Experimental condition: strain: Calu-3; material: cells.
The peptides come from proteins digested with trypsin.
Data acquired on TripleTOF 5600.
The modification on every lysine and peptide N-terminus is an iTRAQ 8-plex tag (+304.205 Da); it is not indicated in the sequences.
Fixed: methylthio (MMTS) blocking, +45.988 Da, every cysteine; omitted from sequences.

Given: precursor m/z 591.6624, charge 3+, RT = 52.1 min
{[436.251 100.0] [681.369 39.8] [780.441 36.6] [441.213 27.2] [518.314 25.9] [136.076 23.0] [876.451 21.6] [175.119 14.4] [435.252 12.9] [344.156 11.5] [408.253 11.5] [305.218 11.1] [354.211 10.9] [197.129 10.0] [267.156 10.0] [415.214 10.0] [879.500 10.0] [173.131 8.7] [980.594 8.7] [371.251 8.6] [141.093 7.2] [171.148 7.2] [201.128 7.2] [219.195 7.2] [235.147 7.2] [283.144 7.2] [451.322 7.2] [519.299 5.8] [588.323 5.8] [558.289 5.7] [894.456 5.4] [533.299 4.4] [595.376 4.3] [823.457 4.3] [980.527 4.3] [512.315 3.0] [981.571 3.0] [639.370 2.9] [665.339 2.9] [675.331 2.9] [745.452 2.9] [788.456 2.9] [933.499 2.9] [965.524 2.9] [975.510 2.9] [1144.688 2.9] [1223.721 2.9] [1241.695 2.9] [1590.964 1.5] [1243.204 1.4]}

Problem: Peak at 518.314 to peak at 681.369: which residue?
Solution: The match is tyrosine (Y): gap 163.055, residue mass 163.063.

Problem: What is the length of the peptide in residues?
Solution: The peptide has 12 residues.

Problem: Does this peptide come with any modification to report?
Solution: No, none.

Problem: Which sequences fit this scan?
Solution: MPPYTVVYFPVR
Confidence in the match: 0.99
Also possible: none close

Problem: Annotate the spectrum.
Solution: Imm-Y at 136.076, y1 at 175.119, int. PV at 197.129, y3-NH3 at 354.211, a1 at 408.253, b1 at 436.251, y4 at 518.314, b2 at 533.299, int. PPYTV at 558.289, y5 at 681.369, y6 at 780.441, b5-H2O at 876.451, y7 at 879.500, b5 at 894.456, b6-H2O at 975.510